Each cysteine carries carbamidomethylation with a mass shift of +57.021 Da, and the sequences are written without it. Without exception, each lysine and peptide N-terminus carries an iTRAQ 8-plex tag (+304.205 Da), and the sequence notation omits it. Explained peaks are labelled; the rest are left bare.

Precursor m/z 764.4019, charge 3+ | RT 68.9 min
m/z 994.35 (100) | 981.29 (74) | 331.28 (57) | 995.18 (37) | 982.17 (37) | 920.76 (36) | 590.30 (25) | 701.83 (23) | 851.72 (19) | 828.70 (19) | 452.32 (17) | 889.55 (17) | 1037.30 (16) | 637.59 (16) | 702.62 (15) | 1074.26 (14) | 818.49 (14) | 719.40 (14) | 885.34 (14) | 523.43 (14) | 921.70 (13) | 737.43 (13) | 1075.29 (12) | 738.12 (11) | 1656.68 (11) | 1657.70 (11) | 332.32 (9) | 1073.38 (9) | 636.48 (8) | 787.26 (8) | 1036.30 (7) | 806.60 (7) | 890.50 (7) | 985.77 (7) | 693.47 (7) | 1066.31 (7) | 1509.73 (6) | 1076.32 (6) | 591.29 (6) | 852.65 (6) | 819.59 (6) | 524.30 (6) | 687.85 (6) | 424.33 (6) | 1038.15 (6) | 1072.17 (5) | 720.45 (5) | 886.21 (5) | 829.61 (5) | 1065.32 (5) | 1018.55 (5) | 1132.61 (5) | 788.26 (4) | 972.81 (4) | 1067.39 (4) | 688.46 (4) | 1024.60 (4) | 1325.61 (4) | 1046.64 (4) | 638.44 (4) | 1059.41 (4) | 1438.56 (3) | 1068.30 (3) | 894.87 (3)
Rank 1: no peptide assigned

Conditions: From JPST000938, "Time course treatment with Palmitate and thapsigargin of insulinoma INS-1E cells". Organism: Rattus rattus. Recorded for this sample: material: INS-1E insulinoma cells; strain: INS-1E. The protease here was trypsin. The measurements used LTQ Orbitrap Velos as the mass spectrometer and CID for fragmentation. Fragment masses are of low resolution, good to about 0.5 m/z.